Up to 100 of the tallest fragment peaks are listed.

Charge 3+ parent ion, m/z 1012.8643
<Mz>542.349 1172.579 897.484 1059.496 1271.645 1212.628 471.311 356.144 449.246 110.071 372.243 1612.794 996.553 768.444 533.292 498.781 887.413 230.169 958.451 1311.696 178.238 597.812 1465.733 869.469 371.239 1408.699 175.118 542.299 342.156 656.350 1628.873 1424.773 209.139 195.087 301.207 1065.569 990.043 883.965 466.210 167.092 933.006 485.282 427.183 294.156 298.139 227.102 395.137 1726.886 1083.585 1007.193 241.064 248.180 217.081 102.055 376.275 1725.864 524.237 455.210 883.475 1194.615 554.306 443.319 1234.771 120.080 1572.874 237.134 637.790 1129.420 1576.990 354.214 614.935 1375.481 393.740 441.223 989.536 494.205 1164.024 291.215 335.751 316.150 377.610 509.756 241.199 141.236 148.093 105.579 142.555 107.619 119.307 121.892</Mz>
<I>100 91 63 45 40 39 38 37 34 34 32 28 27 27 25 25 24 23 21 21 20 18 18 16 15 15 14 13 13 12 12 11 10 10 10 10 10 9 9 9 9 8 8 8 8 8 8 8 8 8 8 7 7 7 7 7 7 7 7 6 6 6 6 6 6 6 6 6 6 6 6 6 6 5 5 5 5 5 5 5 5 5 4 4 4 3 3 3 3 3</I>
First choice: [TMT6plex]-AAVAPEEVSEVIFGHVLTAGC[Carbamidomethyl]GQNPVR - almost certain, 99%
Modified residues: a TMT 6/10/11-plex tag on the N-terminus and carbamidomethylation on C21
Molecular formula: C130[13C]4H215N36[15N]O41S
Error: +0.3 ppm
Explained intensity: 74%
Protein match: Acetyl-CoA acetyltransferase 2 (HMGCLL1, A0ABI7Z4M2)
Order not fixed by the main ion series: P5-E6, G20-Q23, P25-V26
Fragment matches: 542.349 = b4 | 1172.579 = y11 | 897.484 = b7 | 1059.496 = y10 | 1271.645 = y12 | 1212.628 = b10 | 471.311 = b3 | 356.144 = internal PEE | 110.071 = imm(H) | 372.243 = b2 | 1612.794 = y15 | 996.553 = b8 | 768.444 = b6 | 887.413 = y8 | 230.169 = intact tag | 958.451 = y9 | 1311.696 = b11 | 1465.733 = y14 | 371.239 = y3 | 1408.699 = y13 | 175.118 = y1 | 342.156 = internal FGH | 1628.873 = b14 | 1424.773 = b12 | 209.139 = internal HV-CO | 195.087 = internal GH | 301.207 = b1 | 1065.569 = b9-H2O | 990.043 = b17++ isotope | 167.092 = internal GH-CO | 933.006 = b16++ | 485.282 = y4 | 427.183 = internal APEE | 294.156 = internal GHV | 298.139 = internal APE | 227.102 = internal PE | 1083.585 = b9 | 1007.193 = parent-NH3+++ | 217.081 = internal SE | 102.055 = imm(E) | 455.210 = internal PEEV | 883.475 = b15++ | 1194.615 = b10-H2O | 443.319 = a3 | 120.080 = imm(F) | 237.134 = internal HV | 354.214 = y3-NH3 | 441.223 = internal FGHV | 989.536 = b17++ | 316.150 = internal EVS

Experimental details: Organism of origin: Felis catus. Recorded for this sample: material: kidney cortex. The proteins had been digested by trypsin. The instrument used was Orbitrap Fusion Lumos.